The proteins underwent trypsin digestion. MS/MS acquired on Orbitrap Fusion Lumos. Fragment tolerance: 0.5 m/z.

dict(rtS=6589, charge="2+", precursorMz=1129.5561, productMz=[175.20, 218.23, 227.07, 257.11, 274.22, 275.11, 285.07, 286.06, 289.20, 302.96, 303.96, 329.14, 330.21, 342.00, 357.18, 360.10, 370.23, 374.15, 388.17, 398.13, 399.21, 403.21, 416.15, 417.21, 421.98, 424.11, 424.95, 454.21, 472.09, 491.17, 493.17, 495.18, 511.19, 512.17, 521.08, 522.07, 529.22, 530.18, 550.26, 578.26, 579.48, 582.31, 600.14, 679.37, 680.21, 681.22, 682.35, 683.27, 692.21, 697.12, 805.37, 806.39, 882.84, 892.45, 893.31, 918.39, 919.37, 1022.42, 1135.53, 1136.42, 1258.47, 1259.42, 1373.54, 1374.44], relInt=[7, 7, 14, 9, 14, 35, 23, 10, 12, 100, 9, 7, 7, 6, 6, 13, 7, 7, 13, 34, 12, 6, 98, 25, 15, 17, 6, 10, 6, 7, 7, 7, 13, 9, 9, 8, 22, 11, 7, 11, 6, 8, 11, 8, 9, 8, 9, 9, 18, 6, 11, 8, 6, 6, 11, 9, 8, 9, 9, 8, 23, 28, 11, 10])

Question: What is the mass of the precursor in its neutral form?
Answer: The value is 2257.098 Da, the product of (m/z − 1.00728) and 2.

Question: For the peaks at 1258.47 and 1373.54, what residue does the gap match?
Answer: Here the gap is 115.07, a match for aspartate (D) with its residue mass of 115.03.

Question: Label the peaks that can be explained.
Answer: b2 (302.96), b3 (416.15), a2 (275.11), b3-H2O (398.13), b3 M+1 (417.21), y12 (1258.47), b2-H2O (285.07), b4 (529.22), y7 (692.21), b4-H2O (511.19), y4 (360.10), a3 (388.17), b3-H2O M+1 (399.21), y3 (289.20), b5 (600.14), y13 (1373.54), y6 (578.26), y8 (805.37), y13 M+1 (1374.44), y9 (918.39), b5-H2O (582.31), y2 (218.23), y5 (491.17), y4-H2O (342.00), b6-H2O (697.12)

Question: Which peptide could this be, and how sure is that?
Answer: [Delta:H(2)C(2)]-EM[Oxidation]LIADGIDPNELLNSMAAAK [0.85]

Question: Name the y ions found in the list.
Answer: y2, y3, y4, y5, y6, y7, y8, y9, y12 and y13.